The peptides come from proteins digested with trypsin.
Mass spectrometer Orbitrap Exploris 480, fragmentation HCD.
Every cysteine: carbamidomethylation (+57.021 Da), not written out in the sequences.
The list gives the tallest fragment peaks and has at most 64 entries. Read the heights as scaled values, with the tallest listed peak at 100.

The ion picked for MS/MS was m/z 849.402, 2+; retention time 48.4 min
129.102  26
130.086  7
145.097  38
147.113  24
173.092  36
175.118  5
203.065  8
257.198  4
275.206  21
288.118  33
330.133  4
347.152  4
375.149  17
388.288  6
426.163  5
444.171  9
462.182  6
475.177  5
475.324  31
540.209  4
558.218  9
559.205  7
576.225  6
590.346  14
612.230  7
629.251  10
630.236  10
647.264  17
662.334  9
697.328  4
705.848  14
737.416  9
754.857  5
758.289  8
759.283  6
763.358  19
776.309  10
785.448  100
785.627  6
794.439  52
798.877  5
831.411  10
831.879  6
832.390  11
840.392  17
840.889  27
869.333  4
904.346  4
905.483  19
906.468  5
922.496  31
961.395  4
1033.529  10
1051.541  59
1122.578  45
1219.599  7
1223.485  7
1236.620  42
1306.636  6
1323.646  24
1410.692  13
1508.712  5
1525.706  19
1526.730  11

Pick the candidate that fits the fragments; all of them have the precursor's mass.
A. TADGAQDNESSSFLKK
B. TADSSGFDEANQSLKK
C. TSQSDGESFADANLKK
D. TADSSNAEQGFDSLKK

Final answer: D, TADSSNAEQGFDSLKK.

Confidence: 99%
Explained peaks:
129.102 → y_1-H2O
130.086 → y_1-NH3
145.097 → a_2
147.113 → y_1
173.092 → b_2
203.065 → DS internal
257.198 → y_2-H2O
275.206 → y_2
288.118 → b_3
375.149 → b_4
388.288 → y_3
444.171 → b_5-H2O
462.182 → b_5
475.324 → y_4
558.218 → b_6-H2O
559.205 → b_6-NH3
576.225 → b_6
590.346 → y_5
629.251 → b_7-H2O
630.236 → b_7-NH3
647.264 → b_7
662.334 → y_12++
697.328 → y_13-NH3++
705.848 → y_13++
737.416 → y_6
754.857 → y_14-NH3++
758.289 → b_8-H2O
759.283 → b_8-NH3
763.358 → y_14++
776.309 → b_8
794.439 → y_7
798.877 → y_15++
840.392 → precursor-H2O++
840.889 → precursor-NH3++
904.346 → b_9
905.483 → y_8-NH3
922.496 → y_8
961.395 → b_10
1033.529 → y_9-H2O
1051.541 → y_9
1122.578 → y_10
1219.599 → y_11-NH3
1223.485 → b_12
1236.620 → y_11
1306.636 → y_12-NH3
1323.646 → y_12
1410.692 → y_13
1525.706 → y_14